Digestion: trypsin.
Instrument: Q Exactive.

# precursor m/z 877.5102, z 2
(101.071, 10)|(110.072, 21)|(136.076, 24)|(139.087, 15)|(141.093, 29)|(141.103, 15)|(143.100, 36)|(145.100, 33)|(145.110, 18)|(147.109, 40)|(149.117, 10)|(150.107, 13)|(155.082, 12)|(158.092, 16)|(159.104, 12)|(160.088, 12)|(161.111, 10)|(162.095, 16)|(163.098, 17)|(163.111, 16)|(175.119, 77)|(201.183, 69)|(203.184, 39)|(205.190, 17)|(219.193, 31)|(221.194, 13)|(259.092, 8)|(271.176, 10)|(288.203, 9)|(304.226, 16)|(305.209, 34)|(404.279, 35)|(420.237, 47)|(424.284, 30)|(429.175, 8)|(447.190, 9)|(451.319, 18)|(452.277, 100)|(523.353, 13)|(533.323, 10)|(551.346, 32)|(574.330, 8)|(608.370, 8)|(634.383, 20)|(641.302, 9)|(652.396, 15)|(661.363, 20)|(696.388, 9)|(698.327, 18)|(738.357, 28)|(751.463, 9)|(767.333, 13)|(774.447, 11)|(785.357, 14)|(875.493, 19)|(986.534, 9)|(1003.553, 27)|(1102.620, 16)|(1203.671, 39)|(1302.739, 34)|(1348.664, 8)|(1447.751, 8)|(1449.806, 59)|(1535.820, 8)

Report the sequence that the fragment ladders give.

Taking the precursor at m/z 877.5102 with its charge of 2+, we get a neutral mass of 1753.006 Da.

y ladder from the C-terminus, baseline water + proton = 19.018:
y1 175.119: +156.101 = R
y2 288.203: +113.084 = L/I
y? 574.330: +286.127 = a gap, not read here
y? 661.363: +87.033 = S
y? 774.447: +113.084 = L/I
y? 875.493: +101.046 = T
y? 1003.553: +128.060 = Q
y? 1102.620: +99.067 = V
y? 1203.671: +101.051 = T
y? 1302.739: +99.068 = V
Taking the last y ion from MH+ leaves 451.27 = F with the terminal +304.21

b fragments, read from the N-terminus, starting with one proton (1.007):
b1 452.277: +451.270 = F with the terminal +304.21
b2 551.346: +99.069 = V
b3 652.396: +101.050 = T
b4 751.463: +99.067 = V

Sequence with mass gaps: [iTRAQ8plex]-FVTVQTLS<286.127>LR. L is written for L/I.

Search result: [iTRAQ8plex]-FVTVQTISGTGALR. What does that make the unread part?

The gap of 286.127 is GTGA, calculated 286.128.
The whole peptide comes to 1753.004 Da, against 1753.006 measured.

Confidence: 99%
Explained peaks:
  101.071 imm. Q
  158.092 y1-NH3+
  175.119 y1+
  271.176 y2-NH3+
  288.203 y2+
  424.284 a1+
  452.277 b1+
  523.353 a2+
  551.346 b2+
  574.330 y6+
  634.383 b3-H2O+
  652.396 b3+
  661.363 y7+
  751.463 b4+
  774.447 y8+
  875.493 y9+
  986.534 y10-NH3+
  1003.553 y10+
  1102.620 y11+
  1203.671 y12+
  1302.739 y13+